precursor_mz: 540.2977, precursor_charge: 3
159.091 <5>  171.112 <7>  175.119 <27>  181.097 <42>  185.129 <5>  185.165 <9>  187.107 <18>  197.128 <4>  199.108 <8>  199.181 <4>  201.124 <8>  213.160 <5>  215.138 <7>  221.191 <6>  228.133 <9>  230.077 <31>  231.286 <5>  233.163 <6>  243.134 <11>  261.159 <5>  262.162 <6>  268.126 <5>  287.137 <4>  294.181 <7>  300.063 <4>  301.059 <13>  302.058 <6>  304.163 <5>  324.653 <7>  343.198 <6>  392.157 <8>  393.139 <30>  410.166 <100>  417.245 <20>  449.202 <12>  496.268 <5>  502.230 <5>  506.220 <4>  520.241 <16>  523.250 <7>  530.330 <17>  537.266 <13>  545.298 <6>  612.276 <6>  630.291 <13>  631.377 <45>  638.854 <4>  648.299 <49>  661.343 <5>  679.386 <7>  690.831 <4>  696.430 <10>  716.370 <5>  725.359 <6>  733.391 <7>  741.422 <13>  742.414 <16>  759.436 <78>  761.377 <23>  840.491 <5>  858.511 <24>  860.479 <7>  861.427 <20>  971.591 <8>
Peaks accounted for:
175.119 y1 +R
304.163 y2 +E
417.245 y3 +L
530.330 y4 +L
631.377 y5 +T
759.436 y6 +Q
858.511 y7 +V
971.591 y8 +I
449.202 b4
520.241 b5 +A
648.299 b6 +Q
761.377 b7 +I
287.137 y2-NH3
741.422 y6-H2O
742.414 y6-NH3
840.491 y7-H2O
268.126 b3-H2O
502.230 b5-H2O
630.291 b6-H2O
733.391 a7
185.165 internal IV-CO
197.128 internal TL-H2O
213.160 internal IV
215.138 internal TL
228.133 internal VQ
243.134 internal LE
343.198 internal QTL
Proposed peptide: PSTYAQIVQTLLER, almost certain, 99%
Mods: none; Theoretical neutral mass: 1617.8726 Da; Share of listed intensity explained: 50%; Bond coverage: 10 of 13; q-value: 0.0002; Source protein: Reverse gyrase 2 (rgy2, O67226); Location: 1071-1084; Taxon: Aquifex aeolicus; Order not fixed by the main ion series: P1-Y4

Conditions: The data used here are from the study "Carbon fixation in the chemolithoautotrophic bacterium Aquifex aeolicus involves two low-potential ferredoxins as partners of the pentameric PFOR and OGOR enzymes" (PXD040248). Derived from Aquifex aeolicus. Experimental condition: strain: VF5; material: cells; medium: SME mineral medium with thiosulfate under H2/CO2; time: late exponential phase; extract: total protein extract (5% SDS), S-Trap digestion. Proteolysis was carried out with trypsin. Run on Q Exactive, fragmented with HCD.